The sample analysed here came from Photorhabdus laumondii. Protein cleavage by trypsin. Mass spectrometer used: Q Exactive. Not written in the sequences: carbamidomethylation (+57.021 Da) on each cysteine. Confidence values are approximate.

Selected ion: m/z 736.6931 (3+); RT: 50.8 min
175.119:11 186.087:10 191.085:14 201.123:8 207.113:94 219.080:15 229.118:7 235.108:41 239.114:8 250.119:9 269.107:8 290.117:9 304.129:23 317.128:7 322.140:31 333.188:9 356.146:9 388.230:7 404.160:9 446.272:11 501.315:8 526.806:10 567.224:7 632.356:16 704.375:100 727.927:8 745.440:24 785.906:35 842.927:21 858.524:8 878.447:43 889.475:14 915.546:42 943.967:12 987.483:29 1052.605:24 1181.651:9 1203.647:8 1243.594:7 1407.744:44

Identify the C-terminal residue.
The residue is arginine (R).

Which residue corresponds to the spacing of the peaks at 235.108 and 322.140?
Taking the difference yields 87.032, in agreement with serine (S), residue mass 87.032.

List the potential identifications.
AYSMANYPEEHGIIMLNVR
Confidence: high
Other contenders: none

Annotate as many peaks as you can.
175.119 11 y1
186.087 10 int(AN)
191.085 14 int(SM-CO)
201.123 8 none
207.113 94 a2
219.080 15 int(SM)
229.118 7 none
235.108 41 b2
239.114 8 none
250.119 9 none
269.107 8 none
290.117 9 int(SMA)
304.129 23 b3-H2O
317.128 7 int(MAN)
322.140 31 b3
333.188 9 none
356.146 9 int(PEE)
388.230 7 y3
404.160 9 int(SMAN)
446.272 11 none
501.315 8 y4
526.806 10 y9²⁺
567.224 7 none
632.356 16 y5
704.375 100 y12²⁺
727.927 8 none
745.440 24 y6
785.906 35 y13²⁺
842.927 21 y14²⁺
858.524 8 y7
878.447 43 y15²⁺
889.475 14 none
915.546 42 y8
943.967 12 y16²⁺
987.483 29 y17²⁺
1052.605 24 y9
1181.651 9 y10
1203.647 8 none
1243.594 7 none
1407.744 44 y12

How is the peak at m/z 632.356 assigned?
That peak, m/z 632.356, is y5: the last 5 residues (MLNVR), charge 1+.

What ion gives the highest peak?
The annotation at m/z 704.375 is y12²⁺, which stands for the last 12 residues (PEEHGIIMLNVR), charge 2+.

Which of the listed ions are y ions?
y1, y3, y4, y5, y6, y7, y8, y9, y10, y12, y13, y14, y15, y16 and y17.